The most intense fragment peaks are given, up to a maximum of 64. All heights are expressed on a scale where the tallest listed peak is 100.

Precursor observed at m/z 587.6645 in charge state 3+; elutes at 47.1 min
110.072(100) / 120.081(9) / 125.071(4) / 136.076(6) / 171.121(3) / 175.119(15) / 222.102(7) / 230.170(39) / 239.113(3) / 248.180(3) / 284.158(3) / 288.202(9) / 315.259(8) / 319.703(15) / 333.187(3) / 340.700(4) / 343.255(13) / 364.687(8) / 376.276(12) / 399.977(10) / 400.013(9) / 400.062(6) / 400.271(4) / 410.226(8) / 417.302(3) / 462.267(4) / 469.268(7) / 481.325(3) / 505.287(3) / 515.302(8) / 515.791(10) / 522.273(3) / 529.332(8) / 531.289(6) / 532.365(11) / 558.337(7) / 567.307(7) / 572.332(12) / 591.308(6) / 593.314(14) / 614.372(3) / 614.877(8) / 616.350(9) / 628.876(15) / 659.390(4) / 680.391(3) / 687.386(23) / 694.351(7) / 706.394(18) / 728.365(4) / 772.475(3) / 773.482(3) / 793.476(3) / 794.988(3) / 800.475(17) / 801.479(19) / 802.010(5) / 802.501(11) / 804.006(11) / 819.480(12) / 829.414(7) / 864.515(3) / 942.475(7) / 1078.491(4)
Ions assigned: imm. H at 110.072, imm. Y at 136.076, y1 at 175.119, tag ion at 230.170, y2 at 288.202, y6 2+ at 364.687, y4 at 462.267, b2 at 522.273, y5 at 591.308, b3 at 593.314, b4 at 706.394, y6 at 728.365, b5 at 819.480, y7 at 829.414
Peptide call: [TMT6plex]-YEALLLTHESSIR
Confidence in the match: 99%
Formula: C76[13C]4H130N19[15N]O24
Calculated monoisotopic mass: 1759.9671 Da
Precursor error: +2.6 ppm
Bond coverage: 10 of 12
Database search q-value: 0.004
Species: Rattus norvegicus
Order not fixed by the main ion series: Y1-E2

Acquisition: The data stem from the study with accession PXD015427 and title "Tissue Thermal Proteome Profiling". Material from Rattus norvegicus was analysed. Peptides were produced with trypsin as the protease. Mass spectrometer Q Exactive, fragmentation HCD.